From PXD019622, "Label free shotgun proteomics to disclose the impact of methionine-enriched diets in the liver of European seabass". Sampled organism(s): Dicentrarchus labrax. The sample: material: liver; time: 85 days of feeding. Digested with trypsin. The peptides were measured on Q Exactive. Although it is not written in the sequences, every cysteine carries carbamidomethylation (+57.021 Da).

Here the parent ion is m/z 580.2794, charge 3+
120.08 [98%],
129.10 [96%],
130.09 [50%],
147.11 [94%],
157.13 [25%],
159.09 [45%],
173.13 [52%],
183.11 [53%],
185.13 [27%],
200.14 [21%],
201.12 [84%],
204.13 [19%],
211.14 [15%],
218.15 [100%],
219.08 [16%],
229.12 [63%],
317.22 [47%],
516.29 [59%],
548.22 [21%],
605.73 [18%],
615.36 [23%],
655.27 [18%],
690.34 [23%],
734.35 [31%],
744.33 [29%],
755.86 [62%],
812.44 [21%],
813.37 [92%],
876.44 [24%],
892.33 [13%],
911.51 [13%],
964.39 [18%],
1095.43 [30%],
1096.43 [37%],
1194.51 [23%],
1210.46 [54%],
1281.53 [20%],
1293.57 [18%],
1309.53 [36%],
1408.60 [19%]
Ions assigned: 147.11 (y1); 218.15 (y2); 317.22 (y3); 690.34 (y12++); 755.86 (y13++); 813.37 (y14++); 229.12 (b2); 129.10 (y1-H2O); 130.09 (y1-NH3); 200.14 (y2-H2O); 201.12 (a2); 120.08 (imm. F)
Putative peptide: IDMNMRDEGFNVVAK, 90%
Mods: none; Intensity explained: 52%; Cleavages seen: 6 of 14; From protein: Glycogen debranching enzyme (agla, A0A8C4DB78); Residues: 1232-1246; Protein's organism: Dicentrarchus labrax; Residues whose order the peaks leave open: N4-V12